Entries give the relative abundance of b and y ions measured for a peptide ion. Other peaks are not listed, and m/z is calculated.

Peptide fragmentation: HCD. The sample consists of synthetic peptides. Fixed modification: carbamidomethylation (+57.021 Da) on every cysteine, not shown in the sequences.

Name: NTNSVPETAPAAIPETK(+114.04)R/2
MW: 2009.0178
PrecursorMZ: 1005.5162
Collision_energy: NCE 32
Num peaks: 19
175.12 2 y_1
216.10 16 b_2
330.14 2 b_3
417.17 11 b_4
417.26 1 y_2
516.24 3 b_5
518.30 4 y_3
744.40 33 y_5
747.90 4 y_13++
857.48 6 y_6
928.52 2 y_7
999.56 2 y_8
1096.61 48 y_9
1167.65 11 y_10
1268.70 8 y_11
1397.74 3 y_12
1494.79 100 y_13
1593.86 2 y_14
1680.89 2 y_15

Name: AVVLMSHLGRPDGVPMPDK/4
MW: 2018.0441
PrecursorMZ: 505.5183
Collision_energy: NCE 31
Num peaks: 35
147.11 40 y_1
171.11 85 b_2
262.14 15 y_2
270.18 38 b_3
294.15 16 y_5++
359.19 98 y_3
371.19 3 y_10+++
383.27 5 b_4
390.20 3 y_11+++
473.58 25 y_13+++
478.23 5 y_9++
490.23 8 y_4
502.59 31 y_14+++
546.27 61 y_15+++
554.29 15 b_16+++
583.96 74 y_16+++
584.79 38 y_11++
587.29 44 y_5
601.34 6 b_6
616.99 100 y_17+++
638.85 2 b_12++
641.33 40 y_12++
650.01 3 y_18+++
667.36 13 b_13++
686.35 6 y_6
709.86 31 y_13++
716.89 9 b_14++
738.40 2 b_7
743.38 13 y_7
753.38 74 y_14++
765.42 3 b_15++
818.90 89 y_15++
875.44 21 y_16++
955.46 7 y_9
1168.58 3 y_11

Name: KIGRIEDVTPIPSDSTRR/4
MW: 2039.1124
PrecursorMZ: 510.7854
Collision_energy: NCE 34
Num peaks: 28
175.12 12 y_1
260.15 28 y_4++
273.48 1 y_7+++
317.67 2 y_5++
343.52 4 y_9+++
349.22 2 b_6++
377.20 3 y_10+++
406.73 17 b_7++
409.71 100 y_7++
456.27 9 b_8++
466.25 9 y_8++
514.78 85 y_9++
519.30 6 y_4
555.32 4 b_10++
565.30 17 y_10++
600.32 60 y_16+++
614.84 13 y_11++
634.33 2 y_5
638.01 87 y_17+++
672.35 4 y_12++
697.44 2 b_6
721.36 2 y_6
736.87 3 y_13++
793.41 3 y_14++
812.46 7 b_7
818.41 20 y_7
911.53 4 b_8
1012.58 2 b_9

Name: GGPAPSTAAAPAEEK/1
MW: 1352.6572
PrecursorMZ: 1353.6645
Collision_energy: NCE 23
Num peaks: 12
573.29 76 y_5
639.31 7 b_8
644.33 30 y_6
710.35 7 b_9
715.36 29 y_7
781.38 100 b_10
786.40 14 y_8
949.47 13 b_12
1071.53 62 y_11
1078.52 37 b_13
1207.56 32 b_14
1239.62 18 y_13

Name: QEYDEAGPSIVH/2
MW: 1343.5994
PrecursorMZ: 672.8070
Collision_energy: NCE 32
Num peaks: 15
156.08 100 y_1
255.15 55 y_2
258.11 31 b_2
368.23 9 y_3
421.17 8 b_3
455.26 3 y_4
536.20 3 b_4
552.31 24 y_5
609.34 58 y_6
665.24 2 b_5
680.37 41 y_7
809.42 16 y_8
924.44 24 y_9
1087.51 24 y_10
1216.55 4 y_11

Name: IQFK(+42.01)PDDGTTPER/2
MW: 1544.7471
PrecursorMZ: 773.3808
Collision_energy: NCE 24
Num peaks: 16
175.12 1 y_1
242.15 31 b_2
389.22 10 b_3
401.21 6 y_3
502.26 2 y_4
559.32 24 b_4
579.28 5 y_10++
652.81 22 y_11++
660.33 5 y_6
716.84 8 y_12++
775.36 3 y_7
890.39 2 y_8
987.44 100 y_9
1145.55 2 b_10
1157.54 13 y_10
1304.61 35 y_11

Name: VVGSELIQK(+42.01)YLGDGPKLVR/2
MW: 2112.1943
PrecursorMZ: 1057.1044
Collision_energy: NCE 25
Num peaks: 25
175.12 21 y_1
274.19 9 y_2
387.27 7 y_3
585.32 16 b_6
612.42 7 y_5
669.44 100 y_6
698.41 17 b_7
764.95 7 y_13++
784.47 10 y_7
821.49 11 y_14++
826.47 11 b_8
841.49 44 y_8
929.53 8 y_16++
954.57 23 y_9
958.04 33 y_17++
996.57 20 b_9
1007.57 4 y_18++
1117.64 36 y_10
1159.64 13 b_10
1272.72 13 b_11
1287.74 24 y_11
1415.80 41 y_12
1444.77 24 b_13
1528.88 13 y_13
1939.09 4 b_18

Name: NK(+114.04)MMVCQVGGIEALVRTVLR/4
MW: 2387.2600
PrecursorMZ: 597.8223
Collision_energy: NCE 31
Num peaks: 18
175.12 2 y_1
357.19 5 b_2
359.67 1 b_5++
439.69 2 b_6++
464.31 3 y_8++
488.23 2 b_3
503.72 2 b_7++
528.83 4 y_9++
557.65 2 y_15+++
585.37 2 y_10++
613.88 10 y_11++
642.39 100 y_12++
691.93 30 y_13++
718.34 11 b_5
755.96 13 y_14++
835.97 5 y_15++
878.37 3 b_6
1006.43 7 b_7

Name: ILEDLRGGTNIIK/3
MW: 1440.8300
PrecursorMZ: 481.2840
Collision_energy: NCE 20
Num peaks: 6
227.18 14 b_2
471.24 3 b_4
486.30 17 y_9++
543.82 6 y_10++
608.34 100 y_11++
664.88 54 y_12++